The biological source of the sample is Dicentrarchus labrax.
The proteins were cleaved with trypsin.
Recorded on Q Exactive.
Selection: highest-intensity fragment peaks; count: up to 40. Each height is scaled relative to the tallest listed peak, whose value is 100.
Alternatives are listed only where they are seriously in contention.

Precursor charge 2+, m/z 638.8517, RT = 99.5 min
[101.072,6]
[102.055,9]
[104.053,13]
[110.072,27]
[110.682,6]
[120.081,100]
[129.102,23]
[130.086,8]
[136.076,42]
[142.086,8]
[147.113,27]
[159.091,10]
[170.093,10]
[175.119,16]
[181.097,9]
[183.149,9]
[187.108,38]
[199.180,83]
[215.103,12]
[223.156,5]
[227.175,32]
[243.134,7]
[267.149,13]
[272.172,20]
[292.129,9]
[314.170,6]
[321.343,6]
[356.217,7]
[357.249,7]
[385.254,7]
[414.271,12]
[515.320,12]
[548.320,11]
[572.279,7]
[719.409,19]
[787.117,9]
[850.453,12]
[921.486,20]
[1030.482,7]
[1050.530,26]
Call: LIEAMGFTGPLK
Est. probability: 99%
Runners-up: none
Chemical formula: C59H97N13O16S | Mass error: -0.7 ppm | Backbone bonds with an ion: 8 of 11 | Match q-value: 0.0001 | Protein: Ubiquinol-cytochrome c chaperone domain-containing protein (uqcc1, A0A8P4G5B9) | Location: 87-98 | Species: Dicentrarchus labrax | Neutral mass: 1275.689 Da | Stretches of unproven order: G6-F7, P10-L11
Labelled peaks:
102.055  E immonium
104.053  M immonium
120.081  F immonium
129.102  y1-18
130.086  y1-17
147.113  y1
199.180  a2
227.175  b2
243.134  internal-IE
314.170  internal-IEA
356.217  b3
357.249  y3
414.271  y4
515.320  y5
719.409  y7
850.453  y8
921.486  y9
1050.530  y10